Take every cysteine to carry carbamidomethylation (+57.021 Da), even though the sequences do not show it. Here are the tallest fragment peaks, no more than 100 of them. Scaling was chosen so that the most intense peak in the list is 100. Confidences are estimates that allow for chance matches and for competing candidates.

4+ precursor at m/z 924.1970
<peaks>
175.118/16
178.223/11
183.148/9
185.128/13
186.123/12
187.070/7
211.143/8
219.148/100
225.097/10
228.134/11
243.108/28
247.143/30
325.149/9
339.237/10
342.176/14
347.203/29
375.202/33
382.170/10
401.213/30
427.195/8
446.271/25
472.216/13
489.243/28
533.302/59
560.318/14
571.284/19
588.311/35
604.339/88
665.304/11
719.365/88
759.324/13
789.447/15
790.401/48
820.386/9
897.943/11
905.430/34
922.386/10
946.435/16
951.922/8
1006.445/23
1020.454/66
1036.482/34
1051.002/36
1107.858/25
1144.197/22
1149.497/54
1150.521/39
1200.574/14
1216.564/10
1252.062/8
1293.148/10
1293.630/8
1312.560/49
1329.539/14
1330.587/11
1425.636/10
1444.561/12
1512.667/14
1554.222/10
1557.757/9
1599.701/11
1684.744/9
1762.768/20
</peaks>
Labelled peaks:
175.118: y1 +R
347.203: y3 +TA
446.271: y4 +V
533.302: y5 +S
604.339: y6 +A
719.365: y7 +D
790.401: y8 +A
905.430: y9 +D
1020.454: y10 +D
1149.497: y11 +E
1312.560: y12 +Y
1425.636: y13 +L
1512.667: y14 +S
1599.701: y15 +S
1762.768: y16 +Y
1051.002: y19++ +PIK
1200.574: y22++ +LAD
247.143: b2 +FV
375.202: b3 +Q
489.243: b4 +N
588.311: b5 +V
472.216: b4-NH3
571.284: b5-NH3
219.148: a2
560.318: a5
183.148: internal PI-CO
185.128: internal LA
186.123: internal GK
187.070: internal DA
211.143: internal PI
228.134: internal VQ
243.108: internal QN
339.237: internal PIK
342.176: internal VQN
Possible peptides: {"FVQNVGYDADGKLADPIKYSSLYEDDADASVTAR": "very strong, 99%"}
Modified residues: none
Molecular formula: C162H245N41O58
Theoretical neutral mass: 3692.7482 Da
Precursor mass error: +2.9 ppm
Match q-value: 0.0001
Taxon: Mycolicibacterium smegmatis
Observed mass: 3692.759 Da
Residues the ladder does not order: F1-V2, G6-K12, L13-D15, P16-K18, T32-A33

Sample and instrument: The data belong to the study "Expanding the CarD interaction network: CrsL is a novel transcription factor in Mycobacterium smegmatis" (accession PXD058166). Sample: Mycolicibacterium smegmatis. Conditions of this sample: material: cells; genotype: ApeB-FLAG; treatment: anhydrotetracycline induction; dose: 10 ng/mL anhydrotetracycline; time: stationary phase (24 h); medium: Middlebrook 7H9 with 0.2% glycerol and 0.05% Tween 80; extract: anti-FLAG immunoprecipitation eluate. Enzyme: trypsin. Spectra from Orbitrap Fusion Lumos, fragmentation method HCD.